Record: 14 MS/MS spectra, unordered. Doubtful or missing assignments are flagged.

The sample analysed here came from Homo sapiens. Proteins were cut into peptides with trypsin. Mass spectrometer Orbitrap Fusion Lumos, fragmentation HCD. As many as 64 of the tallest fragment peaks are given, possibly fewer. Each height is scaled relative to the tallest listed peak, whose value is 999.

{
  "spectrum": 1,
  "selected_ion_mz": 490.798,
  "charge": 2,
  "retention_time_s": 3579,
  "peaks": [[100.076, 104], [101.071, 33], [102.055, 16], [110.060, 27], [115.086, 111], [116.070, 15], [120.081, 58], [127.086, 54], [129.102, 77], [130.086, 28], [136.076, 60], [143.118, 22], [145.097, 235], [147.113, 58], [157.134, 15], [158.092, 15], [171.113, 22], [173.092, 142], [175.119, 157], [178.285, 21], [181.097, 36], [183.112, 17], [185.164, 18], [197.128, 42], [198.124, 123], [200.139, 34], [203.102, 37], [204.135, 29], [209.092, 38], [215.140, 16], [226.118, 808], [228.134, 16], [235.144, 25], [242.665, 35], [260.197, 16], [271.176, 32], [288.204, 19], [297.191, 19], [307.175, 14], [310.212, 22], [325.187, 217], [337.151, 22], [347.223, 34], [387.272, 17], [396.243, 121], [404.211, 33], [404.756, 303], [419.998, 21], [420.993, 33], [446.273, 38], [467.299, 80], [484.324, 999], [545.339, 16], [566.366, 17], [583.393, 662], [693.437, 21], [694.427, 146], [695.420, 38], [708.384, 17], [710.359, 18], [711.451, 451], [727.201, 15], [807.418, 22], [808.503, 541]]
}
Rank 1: ATPQVPVLR (confidence 99%)
Share of listed intensity explained: 81% | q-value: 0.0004
Peak assignments: 101.071 Q immonium, 145.097 a2, 158.092 y1-NH3, 173.092 b2, 175.119 y1, 197.128 int. VP, 198.124 int. PQ-CO, 200.139 int. QV-CO, 226.118 int. PQ, 228.134 int. QV, 242.665 y4²⁺, 271.176 y2-NH3, 288.204 y2, 310.212 int. PVL, 325.187 int. PQV, 387.272 y3, 396.243 y7-NH3²⁺, 404.756 y7²⁺, 446.273 y8-H2O²⁺, 467.299 y4-NH3, 484.324 y4, 566.366 y5-NH3, 583.393 y5, 694.427 y6-NH3, 711.451 y6, 808.503 y7

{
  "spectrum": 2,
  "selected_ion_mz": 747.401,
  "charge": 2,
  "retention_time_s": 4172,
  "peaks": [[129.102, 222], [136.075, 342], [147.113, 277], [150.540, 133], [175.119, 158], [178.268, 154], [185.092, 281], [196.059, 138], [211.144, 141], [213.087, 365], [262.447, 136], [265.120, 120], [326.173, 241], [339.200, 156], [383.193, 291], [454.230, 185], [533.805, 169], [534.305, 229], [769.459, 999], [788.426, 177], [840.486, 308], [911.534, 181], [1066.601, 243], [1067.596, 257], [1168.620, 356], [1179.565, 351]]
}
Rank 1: DPLGAEAAPGALGQVK (confidence 99%)
Share of listed intensity explained: 58% | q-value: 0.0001
Peak assignments: 129.102 y1-H2O, 147.113 y1, 185.092 a2, 211.144 int. PL, 213.087 b2, 326.173 b3, 383.193 b4, 454.230 b5, 769.459 y8, 840.486 y9, 911.534 y10, 1168.620 y13

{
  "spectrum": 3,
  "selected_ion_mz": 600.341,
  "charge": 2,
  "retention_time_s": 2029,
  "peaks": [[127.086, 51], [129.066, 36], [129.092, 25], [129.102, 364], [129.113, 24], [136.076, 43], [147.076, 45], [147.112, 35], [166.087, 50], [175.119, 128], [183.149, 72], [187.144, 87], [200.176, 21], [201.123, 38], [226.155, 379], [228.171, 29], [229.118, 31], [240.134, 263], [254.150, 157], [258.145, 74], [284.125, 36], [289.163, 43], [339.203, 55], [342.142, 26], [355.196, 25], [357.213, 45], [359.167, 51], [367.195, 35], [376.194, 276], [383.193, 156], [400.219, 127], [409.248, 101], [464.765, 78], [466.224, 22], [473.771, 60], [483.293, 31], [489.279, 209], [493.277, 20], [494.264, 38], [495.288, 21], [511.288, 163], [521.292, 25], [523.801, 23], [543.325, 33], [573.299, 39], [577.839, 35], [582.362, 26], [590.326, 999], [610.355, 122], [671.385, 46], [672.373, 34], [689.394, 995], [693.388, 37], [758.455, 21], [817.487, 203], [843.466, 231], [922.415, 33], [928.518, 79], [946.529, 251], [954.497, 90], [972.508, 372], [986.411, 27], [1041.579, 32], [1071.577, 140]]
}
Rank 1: LPSNVVKESAR (confidence 85%)
Share of listed intensity explained: 50% | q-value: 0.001
Peak assignments: 129.113 R immonium, 175.119 y1, 183.149 a2, 200.176 int. VK-CO, 228.171 int. VK, 240.134 int. KE-H2O, 258.145 int. KE, 339.203 int. VKE-H2O, 357.213 int. VKE, 400.219 int. SNVV, 483.293 a5, 493.277 b5-H2O, 494.264 b5-NH3, 511.288 b5, 573.299 y5-NH3, 582.362 a6, 590.326 y5, 610.355 b6, 671.385 y6-H2O, 672.373 y6-NH3, 689.394 y6, 972.508 y9-NH3

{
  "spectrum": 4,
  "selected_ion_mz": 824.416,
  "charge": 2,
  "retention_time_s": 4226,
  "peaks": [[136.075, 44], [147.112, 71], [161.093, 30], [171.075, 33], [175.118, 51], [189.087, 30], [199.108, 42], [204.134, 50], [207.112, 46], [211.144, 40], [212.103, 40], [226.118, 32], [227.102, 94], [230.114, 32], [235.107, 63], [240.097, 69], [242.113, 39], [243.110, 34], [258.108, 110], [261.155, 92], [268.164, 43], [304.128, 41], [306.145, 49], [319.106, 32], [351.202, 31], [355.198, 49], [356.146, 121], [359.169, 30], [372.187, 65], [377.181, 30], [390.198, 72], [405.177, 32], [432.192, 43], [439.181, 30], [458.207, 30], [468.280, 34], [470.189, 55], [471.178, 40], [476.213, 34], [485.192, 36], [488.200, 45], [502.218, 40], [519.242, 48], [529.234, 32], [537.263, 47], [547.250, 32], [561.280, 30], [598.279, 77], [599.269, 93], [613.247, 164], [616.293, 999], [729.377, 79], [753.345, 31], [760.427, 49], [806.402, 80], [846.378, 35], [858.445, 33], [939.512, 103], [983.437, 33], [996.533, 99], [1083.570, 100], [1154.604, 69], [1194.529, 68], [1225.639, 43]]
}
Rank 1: TSSFAASGPLIPEENK (confidence 99%)
Share of listed intensity explained: 71% | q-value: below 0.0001
Peak assignments: 147.112 y1, 161.093 a2, 171.075 b2-H2O, 189.087 b2, 199.108 int. PE-CO, 207.112 int. SF-CO, 211.144 int. PL, 212.103 int. AAS-H2O, 227.102 int. PE, 230.114 int. AAS, 235.107 int. SF, 242.113 int. SGP, 258.108 b3-H2O, 261.155 y2, 268.164 int. GPL, 306.145 int. SFA, 355.198 int. SGPL, 356.146 int. PEE, 372.187 y3-H2O, 377.181 int. SFAA, 390.198 y3, 405.177 b4-H2O, 470.189 int. PEEN, 476.213 b5-H2O, 502.218 y4-NH3, 519.242 y4, 547.250 b6-H2O, 598.279 y5-H2O, 599.269 y5-NH3, 616.293 y5, 729.377 y6, 939.512 y8, 996.533 y9, 1083.570 y10, 1154.604 y11, 1225.639 y12

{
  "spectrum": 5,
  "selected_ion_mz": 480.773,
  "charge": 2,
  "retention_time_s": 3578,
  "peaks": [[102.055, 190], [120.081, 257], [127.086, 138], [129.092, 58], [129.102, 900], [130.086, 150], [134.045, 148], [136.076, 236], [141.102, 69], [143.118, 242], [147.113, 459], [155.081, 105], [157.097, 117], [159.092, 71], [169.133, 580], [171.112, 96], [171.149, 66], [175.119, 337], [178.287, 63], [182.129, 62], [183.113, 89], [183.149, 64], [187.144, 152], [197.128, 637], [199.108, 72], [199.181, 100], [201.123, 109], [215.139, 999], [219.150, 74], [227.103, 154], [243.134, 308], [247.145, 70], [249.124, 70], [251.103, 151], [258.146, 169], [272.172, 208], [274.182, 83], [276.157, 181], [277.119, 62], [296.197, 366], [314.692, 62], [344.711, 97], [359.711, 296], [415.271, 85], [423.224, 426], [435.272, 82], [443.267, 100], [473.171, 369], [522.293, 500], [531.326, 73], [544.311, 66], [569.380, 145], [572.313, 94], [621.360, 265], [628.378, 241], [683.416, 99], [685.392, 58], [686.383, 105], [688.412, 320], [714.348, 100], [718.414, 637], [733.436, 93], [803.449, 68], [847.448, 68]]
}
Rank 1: LEPVVFEK (confidence 99%)
Share of listed intensity explained: 48% | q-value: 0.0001
Peak assignments: 102.055 E immonium, 120.081 F immonium, 129.102 y1-H2O, 130.086 y1-NH3, 147.113 y1, 215.139 a2, 243.134 b2, 258.146 y2-H2O, 276.157 y2, 296.197 int. PVV, 359.711 y6²⁺, 423.224 y3, 443.267 int. PVVF, 522.293 y4, 621.360 y5, 685.392 b6, 718.414 y6

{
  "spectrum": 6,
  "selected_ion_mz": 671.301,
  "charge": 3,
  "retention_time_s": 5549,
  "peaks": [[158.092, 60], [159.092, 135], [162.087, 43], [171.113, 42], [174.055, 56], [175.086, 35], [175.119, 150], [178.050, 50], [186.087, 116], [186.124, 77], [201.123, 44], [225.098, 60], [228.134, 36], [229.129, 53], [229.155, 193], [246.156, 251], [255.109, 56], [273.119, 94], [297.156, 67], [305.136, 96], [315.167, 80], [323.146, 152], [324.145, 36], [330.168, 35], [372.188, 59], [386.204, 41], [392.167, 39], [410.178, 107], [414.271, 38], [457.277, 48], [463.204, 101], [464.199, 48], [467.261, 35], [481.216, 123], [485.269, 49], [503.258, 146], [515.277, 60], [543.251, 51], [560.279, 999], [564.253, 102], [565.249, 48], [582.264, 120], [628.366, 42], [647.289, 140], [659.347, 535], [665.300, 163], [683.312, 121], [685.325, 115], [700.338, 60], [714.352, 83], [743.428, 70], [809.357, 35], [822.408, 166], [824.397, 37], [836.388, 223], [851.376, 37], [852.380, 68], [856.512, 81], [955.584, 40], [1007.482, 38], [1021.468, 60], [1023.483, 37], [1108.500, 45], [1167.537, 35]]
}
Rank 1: unidentified

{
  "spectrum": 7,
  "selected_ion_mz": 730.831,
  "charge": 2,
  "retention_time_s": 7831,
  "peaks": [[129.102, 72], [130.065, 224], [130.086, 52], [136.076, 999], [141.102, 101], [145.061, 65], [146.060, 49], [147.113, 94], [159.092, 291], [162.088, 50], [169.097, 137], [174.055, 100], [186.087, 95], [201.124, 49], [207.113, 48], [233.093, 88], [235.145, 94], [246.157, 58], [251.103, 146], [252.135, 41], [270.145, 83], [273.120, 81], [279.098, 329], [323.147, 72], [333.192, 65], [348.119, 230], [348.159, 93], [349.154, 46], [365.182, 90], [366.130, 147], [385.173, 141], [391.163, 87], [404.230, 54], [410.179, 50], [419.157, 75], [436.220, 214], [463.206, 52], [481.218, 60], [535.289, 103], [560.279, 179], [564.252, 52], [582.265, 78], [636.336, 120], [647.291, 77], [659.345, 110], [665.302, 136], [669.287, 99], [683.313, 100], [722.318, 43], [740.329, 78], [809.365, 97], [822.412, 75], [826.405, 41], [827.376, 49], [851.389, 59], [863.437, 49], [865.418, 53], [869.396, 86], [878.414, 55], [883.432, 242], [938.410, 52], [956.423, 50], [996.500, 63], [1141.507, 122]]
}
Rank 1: unidentified

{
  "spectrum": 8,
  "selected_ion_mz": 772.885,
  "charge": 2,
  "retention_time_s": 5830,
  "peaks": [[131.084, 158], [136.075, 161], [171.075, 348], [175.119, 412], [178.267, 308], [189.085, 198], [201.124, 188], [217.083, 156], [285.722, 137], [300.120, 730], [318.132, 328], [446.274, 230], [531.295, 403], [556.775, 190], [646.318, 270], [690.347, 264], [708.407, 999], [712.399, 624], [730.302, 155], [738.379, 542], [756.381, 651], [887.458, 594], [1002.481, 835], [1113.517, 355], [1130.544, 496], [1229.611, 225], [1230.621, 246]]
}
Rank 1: none found

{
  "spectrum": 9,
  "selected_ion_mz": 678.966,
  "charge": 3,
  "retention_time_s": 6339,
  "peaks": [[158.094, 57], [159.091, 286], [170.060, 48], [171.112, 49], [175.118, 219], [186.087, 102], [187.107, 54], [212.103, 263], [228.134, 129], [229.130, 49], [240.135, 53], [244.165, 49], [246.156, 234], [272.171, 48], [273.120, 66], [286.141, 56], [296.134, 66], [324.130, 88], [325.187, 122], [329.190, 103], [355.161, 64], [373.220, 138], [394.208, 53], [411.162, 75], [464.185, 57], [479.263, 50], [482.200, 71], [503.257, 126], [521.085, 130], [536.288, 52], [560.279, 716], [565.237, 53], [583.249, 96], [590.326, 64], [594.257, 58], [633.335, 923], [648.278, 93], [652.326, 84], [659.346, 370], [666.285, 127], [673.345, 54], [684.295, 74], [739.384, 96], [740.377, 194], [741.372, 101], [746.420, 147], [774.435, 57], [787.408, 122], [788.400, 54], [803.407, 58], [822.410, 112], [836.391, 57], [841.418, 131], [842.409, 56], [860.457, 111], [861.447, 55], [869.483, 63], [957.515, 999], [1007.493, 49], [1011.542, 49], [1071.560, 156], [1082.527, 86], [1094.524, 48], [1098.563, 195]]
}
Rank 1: unknown

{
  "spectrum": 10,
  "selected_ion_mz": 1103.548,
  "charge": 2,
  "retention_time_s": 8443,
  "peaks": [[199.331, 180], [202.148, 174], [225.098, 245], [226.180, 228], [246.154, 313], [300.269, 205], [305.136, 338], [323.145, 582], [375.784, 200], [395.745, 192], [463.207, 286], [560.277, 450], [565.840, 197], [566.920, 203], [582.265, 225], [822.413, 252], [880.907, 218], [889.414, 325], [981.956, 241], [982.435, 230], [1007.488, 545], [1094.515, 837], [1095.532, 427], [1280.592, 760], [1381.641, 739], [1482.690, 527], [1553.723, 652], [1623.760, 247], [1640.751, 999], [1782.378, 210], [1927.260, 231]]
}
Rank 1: not identified

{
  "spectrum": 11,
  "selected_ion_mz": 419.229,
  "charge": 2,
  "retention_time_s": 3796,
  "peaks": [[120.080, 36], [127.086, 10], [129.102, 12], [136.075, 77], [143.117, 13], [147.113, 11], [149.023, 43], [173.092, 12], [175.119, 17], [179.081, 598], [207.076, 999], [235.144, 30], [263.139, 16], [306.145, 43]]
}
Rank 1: unknown

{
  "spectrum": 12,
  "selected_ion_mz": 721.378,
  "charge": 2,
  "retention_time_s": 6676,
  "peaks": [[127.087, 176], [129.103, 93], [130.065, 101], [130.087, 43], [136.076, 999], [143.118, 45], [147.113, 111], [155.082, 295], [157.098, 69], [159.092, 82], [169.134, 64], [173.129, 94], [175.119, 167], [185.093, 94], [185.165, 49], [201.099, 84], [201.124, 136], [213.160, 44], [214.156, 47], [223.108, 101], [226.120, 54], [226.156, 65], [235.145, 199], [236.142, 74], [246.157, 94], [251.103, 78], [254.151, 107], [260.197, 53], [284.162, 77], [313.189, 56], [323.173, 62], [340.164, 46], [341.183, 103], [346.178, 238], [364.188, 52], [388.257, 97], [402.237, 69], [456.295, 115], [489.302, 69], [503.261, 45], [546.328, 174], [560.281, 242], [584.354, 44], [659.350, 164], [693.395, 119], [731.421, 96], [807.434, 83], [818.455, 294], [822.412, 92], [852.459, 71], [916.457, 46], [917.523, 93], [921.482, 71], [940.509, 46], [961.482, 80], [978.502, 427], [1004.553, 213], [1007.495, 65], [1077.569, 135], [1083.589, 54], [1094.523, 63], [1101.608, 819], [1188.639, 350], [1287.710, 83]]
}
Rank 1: unassigned

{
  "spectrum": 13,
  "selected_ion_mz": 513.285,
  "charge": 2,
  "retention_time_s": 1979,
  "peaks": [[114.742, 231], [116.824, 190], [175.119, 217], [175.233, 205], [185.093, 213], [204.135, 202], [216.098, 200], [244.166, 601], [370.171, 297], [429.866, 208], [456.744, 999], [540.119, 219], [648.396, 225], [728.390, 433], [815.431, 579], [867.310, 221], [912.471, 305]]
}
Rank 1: not identified

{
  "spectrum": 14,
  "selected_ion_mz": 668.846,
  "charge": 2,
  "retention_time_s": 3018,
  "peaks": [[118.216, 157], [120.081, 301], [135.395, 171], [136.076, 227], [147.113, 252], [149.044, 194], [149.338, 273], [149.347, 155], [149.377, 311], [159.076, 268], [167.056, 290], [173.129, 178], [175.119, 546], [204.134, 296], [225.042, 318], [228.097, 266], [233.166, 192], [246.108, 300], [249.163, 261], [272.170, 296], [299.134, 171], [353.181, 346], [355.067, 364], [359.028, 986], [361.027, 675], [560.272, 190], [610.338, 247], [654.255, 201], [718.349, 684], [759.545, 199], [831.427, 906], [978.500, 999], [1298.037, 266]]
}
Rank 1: TGSIFLAQTQDR (confidence 95%)
Share of listed intensity explained: 37% | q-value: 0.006
Peak assignments: 120.081 F immonium, 159.076 b2, 175.119 y1, 228.097 b3-H2O, 246.108 b3, 718.349 y6, 831.427 y7, 978.500 y8